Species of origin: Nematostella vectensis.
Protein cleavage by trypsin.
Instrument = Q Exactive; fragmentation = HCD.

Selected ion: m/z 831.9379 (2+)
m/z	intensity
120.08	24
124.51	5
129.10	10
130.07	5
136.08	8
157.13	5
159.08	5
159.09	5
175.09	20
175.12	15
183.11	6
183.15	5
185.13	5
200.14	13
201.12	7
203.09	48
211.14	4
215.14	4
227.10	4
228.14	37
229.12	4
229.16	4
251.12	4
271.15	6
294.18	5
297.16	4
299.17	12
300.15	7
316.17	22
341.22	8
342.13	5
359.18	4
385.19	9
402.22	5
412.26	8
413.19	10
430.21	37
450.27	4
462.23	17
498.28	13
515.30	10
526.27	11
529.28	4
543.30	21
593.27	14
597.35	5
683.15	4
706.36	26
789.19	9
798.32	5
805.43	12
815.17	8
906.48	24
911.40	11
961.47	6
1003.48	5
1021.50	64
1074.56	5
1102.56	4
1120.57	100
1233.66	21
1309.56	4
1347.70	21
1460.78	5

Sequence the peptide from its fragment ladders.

The precursor ion (m/z 831.9379, charge 2+) has a neutral mass of 1661.861 Da.

The y series goes from the C-terminus, and its starting value is water plus a proton (19.018):
y1 175.12: +156.10 = R
y? 462.23: +287.11 = a gap, perhaps T + W
y? 593.27: +131.04 = M
y? 706.36: +113.09 = L/I
y? 805.43: +99.07 = V
y? 906.48: +101.05 = T
y? 1021.50: +115.02 = D
y? 1120.57: +99.07 = V
y? 1233.66: +113.09 = L/I
y? 1347.70: +114.04 = N
y? 1460.78: +113.08 = L/I
From the last y ion to the whole peptide (MH+): 202.09 = a gap, perhaps A + M, or T + T

b ladder as read from the N-terminus, with a proton (1.007) as the base:
b2 203.09: +202.08 = a gap, perhaps A + M, or T + T
b3 316.17: +113.08 = L/I
b4 430.21: +114.04 = N
b5 543.30: +113.09 = L/I

Combined: {202.08}LNLVDTVLM{287.11}R. These steps give only the mass of each gap. I and L are not distinguished.

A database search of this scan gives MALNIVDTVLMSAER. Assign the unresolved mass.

The gap of 202.08 is MA, calculated 202.078.
The gap of 287.11 is SAE, calculated 287.112.
Calculated mass 1661.848 Da; observed 1661.861 Da.

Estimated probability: 99%
Ion assignments: 175.12 y1, 462.23 y4, 593.27 y5, 706.36 y6, 805.43 y7, 906.48 y8, 1021.50 y9, 1120.57 y10, 1233.66 y11, 1347.70 y12, 1460.78 y13, 203.09 b2, 316.17 b3, 430.21 b4, 543.30 b5, 1003.48 y9-H2O, 1102.56 y10-H2O, 413.19 b4-NH3, 526.27 b5-NH3, 175.09 a2, 402.22 a4, 515.30 a5, 157.13 internal AL-CO, 159.08 internal SA, 183.11 internal TV-H2O, 185.13 internal AL, 200.14 internal LN-CO, 201.12 internal TV, 228.14 internal LN, 299.17 internal ALN, 341.22 internal LNI, 412.26 internal ALNI
Probable co-eluting peptide: NAVHC[Carbamidomethyl]TDLPEDGLLEVEYFFK (3+, m/z 832.74): 294.18 y2, 798.32 b7, 911.40 b8, 961.47 y7, 1074.56 y8